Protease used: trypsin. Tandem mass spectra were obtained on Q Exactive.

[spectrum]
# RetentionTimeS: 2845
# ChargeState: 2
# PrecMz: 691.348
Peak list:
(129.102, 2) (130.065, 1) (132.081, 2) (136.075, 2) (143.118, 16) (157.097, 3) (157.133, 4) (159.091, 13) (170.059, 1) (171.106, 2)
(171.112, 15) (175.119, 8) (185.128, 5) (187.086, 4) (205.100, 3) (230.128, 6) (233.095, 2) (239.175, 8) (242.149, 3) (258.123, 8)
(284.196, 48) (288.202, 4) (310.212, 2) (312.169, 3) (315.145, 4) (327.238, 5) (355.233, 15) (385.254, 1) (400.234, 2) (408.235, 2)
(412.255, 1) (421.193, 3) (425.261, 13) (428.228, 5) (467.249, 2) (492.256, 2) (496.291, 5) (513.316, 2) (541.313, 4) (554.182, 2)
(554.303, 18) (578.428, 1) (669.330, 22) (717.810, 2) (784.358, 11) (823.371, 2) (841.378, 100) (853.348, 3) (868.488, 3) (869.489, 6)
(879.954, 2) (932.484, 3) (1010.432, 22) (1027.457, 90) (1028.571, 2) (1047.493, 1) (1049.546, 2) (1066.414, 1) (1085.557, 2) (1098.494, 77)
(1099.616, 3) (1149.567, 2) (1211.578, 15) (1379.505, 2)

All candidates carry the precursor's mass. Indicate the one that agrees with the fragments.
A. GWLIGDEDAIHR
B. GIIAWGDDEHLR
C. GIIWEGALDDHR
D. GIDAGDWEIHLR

The peptide is GIIAWGDDEHLR (B).

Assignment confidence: 99%
Annotation: 143.12 is a(2), 157.13 is internal-IA-CO, 159.09 is imm(W), 171.11 is b(2), 175.12 is y(1), 185.13 is internal-IA, 230.13 is internal-AW-CO, 258.12 is internal-AW, 284.20 is b(3), 288.20 is y(2), 315.15 is internal-AWG, 327.24 is a(4), 355.23 is b(4), 408.24 is y(3)-NH3, 421.19 is y(7)²⁺, 425.26 is y(3), 428.23 is internal-IAWG, 513.32 is a(5), 541.31 is b(5), 554.30 is y(4), 669.33 is y(5), 784.36 is y(6), 823.37 is y(7)-H2O, 841.38 is y(7), 1010.43 is y(8)-NH3, 1027.46 is y(8), 1098.49 is y(9), 1211.58 is y(10)